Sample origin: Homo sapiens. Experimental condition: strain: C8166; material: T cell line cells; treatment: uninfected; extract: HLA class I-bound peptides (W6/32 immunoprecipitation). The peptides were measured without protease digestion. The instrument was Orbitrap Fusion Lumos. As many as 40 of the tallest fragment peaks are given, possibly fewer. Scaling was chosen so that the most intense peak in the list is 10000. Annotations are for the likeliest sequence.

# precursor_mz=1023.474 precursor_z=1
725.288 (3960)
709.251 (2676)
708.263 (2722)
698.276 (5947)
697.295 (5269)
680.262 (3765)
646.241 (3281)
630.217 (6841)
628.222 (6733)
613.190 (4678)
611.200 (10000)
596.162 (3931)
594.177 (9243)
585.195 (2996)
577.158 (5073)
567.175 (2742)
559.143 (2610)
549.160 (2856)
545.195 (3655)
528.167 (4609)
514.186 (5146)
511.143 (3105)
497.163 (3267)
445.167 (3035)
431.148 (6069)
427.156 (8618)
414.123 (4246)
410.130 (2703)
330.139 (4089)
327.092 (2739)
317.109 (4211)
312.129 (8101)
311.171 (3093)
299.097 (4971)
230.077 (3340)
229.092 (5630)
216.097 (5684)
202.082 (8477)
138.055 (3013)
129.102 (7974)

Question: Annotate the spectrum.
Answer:
| m/z | ion |
|---|---|
| 202.08 | b2 |
| 317.11 | b3 |
| 431.15 | b4 |
| 545.20 | b5 |
| 646.24 | b6 |
| 414.12 | b4-NH3 |
| 528.17 | b5-NH3 |
| 312.13 | internal NNT-H2O |
| 330.14 | internal NNT |
| 445.17 | internal DNNT |

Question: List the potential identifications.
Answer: NSDNNTIFV
Probability: 99%
Next best: none found

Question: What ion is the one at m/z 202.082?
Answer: The peak at m/z 202.082 comes from b2, that is, the first 2 residues (NS), charge 1+.